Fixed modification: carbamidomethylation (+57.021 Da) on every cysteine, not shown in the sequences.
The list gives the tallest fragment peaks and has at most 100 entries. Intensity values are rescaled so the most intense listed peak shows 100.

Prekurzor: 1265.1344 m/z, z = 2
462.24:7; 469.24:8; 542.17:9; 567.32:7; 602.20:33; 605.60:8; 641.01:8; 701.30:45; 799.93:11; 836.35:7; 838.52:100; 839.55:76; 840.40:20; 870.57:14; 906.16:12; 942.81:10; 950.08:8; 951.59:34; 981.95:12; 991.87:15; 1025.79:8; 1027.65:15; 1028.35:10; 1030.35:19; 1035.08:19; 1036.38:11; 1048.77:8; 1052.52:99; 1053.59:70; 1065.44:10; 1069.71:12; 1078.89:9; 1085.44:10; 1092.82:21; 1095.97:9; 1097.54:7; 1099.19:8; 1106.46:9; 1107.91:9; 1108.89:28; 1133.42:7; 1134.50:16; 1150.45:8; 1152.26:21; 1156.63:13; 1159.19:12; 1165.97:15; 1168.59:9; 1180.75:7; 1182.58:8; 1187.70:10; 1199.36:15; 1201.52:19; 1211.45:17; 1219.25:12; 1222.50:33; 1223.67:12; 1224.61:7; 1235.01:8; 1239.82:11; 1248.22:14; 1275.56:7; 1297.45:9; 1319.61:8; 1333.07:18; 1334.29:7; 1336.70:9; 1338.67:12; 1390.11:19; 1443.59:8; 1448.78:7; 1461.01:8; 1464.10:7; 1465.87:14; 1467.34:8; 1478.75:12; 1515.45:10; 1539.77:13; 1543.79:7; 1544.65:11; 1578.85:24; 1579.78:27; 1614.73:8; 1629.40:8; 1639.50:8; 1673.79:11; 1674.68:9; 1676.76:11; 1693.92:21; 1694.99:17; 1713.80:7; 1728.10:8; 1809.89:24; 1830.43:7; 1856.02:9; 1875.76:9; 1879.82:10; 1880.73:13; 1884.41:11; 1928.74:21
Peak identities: 462.24 [b4] | 602.20 [y5] | 701.30 [y6] | 836.35 [b8] | 838.52 [y7] | 951.59 [y8] | 1052.52 [y9] | 1053.59 [y9 13C] | 1065.44 [b10] | 1222.50 [y11] | 1223.67 [y11 13C] | 1319.61 [y12-NH3] | 1336.70 [y12] | 1578.85 [y14 or b15] | 1673.79 [b16-H2O] | 1674.68 [b16-H2O 13C] | 1693.92 [y15] | 1694.99 [y15 13C] | 1879.82 [y17] | 1880.73 [y17 13C]
Top candidate: SQVFSTADDNQNAVTIHVLQGER
P(correct): 0.99
Modifications: none | Chemical formula: C106H169N33O39 | Intensity explained: 37% | Cleavages seen: 11 of 22 | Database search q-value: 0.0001

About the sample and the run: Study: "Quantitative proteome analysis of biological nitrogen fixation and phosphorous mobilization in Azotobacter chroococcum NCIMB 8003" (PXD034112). Sample conditions: organism: Azotobacter chroococcum; strain: NCIMB 8003; material: cells. Proteolysis: trypsin. MS instrument: Orbitrap Fusion | fragmentation: CID. Fragment m/z values are accurate only to about 0.5.